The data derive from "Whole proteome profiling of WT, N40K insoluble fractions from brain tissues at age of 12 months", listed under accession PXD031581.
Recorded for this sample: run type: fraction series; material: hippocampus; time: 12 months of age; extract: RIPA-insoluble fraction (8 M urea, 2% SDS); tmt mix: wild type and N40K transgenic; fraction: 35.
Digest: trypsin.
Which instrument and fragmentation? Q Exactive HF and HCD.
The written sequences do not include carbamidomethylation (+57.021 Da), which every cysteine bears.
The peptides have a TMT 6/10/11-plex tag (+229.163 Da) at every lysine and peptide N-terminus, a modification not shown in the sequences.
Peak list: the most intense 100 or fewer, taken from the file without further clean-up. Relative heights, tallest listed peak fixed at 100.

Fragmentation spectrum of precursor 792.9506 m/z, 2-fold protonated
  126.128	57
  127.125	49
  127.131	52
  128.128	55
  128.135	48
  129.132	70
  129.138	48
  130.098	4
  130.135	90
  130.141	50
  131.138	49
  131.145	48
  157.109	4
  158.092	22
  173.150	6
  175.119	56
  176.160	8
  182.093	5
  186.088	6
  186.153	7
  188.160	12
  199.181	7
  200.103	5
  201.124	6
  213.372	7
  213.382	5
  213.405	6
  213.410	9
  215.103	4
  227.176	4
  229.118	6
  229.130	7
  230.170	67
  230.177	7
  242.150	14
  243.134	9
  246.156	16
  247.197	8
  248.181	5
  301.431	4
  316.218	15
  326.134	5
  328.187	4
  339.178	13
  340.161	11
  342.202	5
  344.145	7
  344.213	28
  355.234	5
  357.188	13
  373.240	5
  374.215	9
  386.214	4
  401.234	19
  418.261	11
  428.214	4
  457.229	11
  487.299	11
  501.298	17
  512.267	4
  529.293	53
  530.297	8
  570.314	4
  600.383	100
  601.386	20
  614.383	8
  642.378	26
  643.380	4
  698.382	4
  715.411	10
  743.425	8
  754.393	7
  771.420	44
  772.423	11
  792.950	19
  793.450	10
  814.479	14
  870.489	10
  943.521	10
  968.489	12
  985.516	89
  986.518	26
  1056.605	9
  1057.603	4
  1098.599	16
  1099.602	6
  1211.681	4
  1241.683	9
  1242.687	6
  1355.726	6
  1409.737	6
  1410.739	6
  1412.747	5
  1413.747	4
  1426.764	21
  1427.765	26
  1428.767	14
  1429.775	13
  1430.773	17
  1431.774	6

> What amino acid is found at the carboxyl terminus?
R (arginine).

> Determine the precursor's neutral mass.
Using (m/z − 1.00728) × 2, the mass is 1583.887 Da.

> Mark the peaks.
y5 = 600.383; reporter ion = 130.135; b7 = 985.516; reporter ion = 129.132; cleaved tag = 230.170; reporter ion = 126.128; y1 = 175.119; reporter ion = 128.128; b3 = 529.293; reporter ion = 127.131; reporter ion = 130.141; reporter ion = 131.138; reporter ion = 127.125; reporter ion = 128.135; reporter ion = 129.138; reporter ion = 131.145; b5 = 771.420; b1 = 344.213; b4 = 642.378; b7 iso1 = 986.518; y1-NH3 = 158.092; y5 iso1 = 601.386; b2 = 401.234; prec++ = 792.950; a3 = 501.298; b8 = 1098.599; y2 = 246.156; a1 = 316.218; y7 = 814.479; internal QL = 242.150; y3-NH3 = 357.188; b7-NH3 = 968.489; y4 = 487.299; b5 iso1 = 772.423; internal LEVD = 457.229; b6 = 870.489; y8 = 943.521; y6 = 715.411; prec++ iso1 = 793.450; internal LE = 243.134; y11 = 1241.683; y3 = 374.215; y9 = 1056.605; a4 = 614.383; b3 iso1 = 530.297; a5 = 743.425; y2-NH3 = 229.130; internal EVD = 344.145; internal II-CO = 199.181; b5-NH3 = 754.393; internal GQ = 186.088; y11 iso1 = 1242.687; internal EV = 229.118; b8 iso1 = 1099.602; internal EV-CO = 201.124; internal QA = 200.103; internal LEV = 342.202; internal EVD-H2O = 326.134; internal IIQ = 355.234; a2 = 373.240; y9 iso1 = 1057.603; internal VD = 215.103; b3-NH3 = 512.267; internal GQLE = 428.214; internal VDI = 328.187; y6-NH3 = 698.382; b4 iso1 = 643.380; internal II = 227.176; y1-H2O = 157.109; b9 = 1211.681

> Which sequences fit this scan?
NGQLEVDIIQAR
Estimated confidence: very strong, 99%

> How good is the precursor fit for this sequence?
Calc. m/z 792.9490, error +2.0 ppm.

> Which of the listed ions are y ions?
y1, y2, y3, y4, y5, y6, y7, y8, y9 and y11.